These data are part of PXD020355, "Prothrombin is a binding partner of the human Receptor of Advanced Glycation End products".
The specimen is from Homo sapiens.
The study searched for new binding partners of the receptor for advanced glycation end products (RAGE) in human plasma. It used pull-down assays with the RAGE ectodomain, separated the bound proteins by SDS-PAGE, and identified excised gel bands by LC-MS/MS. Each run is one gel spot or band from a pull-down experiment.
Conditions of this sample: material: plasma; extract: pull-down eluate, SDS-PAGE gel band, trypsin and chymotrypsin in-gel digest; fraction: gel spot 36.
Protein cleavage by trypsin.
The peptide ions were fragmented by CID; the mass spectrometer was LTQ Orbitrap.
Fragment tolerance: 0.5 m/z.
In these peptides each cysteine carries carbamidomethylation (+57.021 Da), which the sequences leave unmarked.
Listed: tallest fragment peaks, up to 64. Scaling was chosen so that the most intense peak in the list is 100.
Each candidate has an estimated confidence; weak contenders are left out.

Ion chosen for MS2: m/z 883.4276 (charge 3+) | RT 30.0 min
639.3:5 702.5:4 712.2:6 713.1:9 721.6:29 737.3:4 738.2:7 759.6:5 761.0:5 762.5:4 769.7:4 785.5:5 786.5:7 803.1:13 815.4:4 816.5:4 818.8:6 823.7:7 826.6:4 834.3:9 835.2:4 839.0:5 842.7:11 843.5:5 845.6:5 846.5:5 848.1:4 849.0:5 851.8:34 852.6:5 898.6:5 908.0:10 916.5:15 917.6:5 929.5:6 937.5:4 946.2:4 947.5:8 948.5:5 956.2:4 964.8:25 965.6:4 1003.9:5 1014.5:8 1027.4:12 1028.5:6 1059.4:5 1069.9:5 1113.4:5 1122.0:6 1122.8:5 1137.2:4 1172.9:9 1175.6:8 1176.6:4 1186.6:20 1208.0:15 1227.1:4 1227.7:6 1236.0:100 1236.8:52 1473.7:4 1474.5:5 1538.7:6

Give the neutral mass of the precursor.
The neutral mass is 2647.261 Da, from (m/z − 1.00728) × 3.

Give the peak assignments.
* 916.5 = y8
* 1175.6 = y10
* 759.6 = y13++
* 851.8 = y15++
* 908.0 = y16++
* 964.8 = y17++
* 1208.0 = y22++
* 721.6 = b7
* 834.3 = b8
* 947.5 = b9
* 1473.7 = b14
* 946.2 = b18++
* 1186.6 = b22++
* 1236.0 = b23++
* 842.7 = y15-H2O++
* 816.5 = b8-H2O
* 803.1 = y14++ or b15++
* 1027.4 = y9-NH3 or b10-NH3
* 835.2 = b8 isotope
* 917.6 = y8 isotope
* 948.5 = b9 isotope
* 1176.6 = y10 isotope

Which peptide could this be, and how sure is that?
{"YAATSQVLLPSKDVMQGTDEHVVC": 0.98}

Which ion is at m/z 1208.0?
Identity of m/z 1208.0: y22++ - the last 22 residues (ATSQVLLPSKDVMQGTDEHVVC), charge 2+.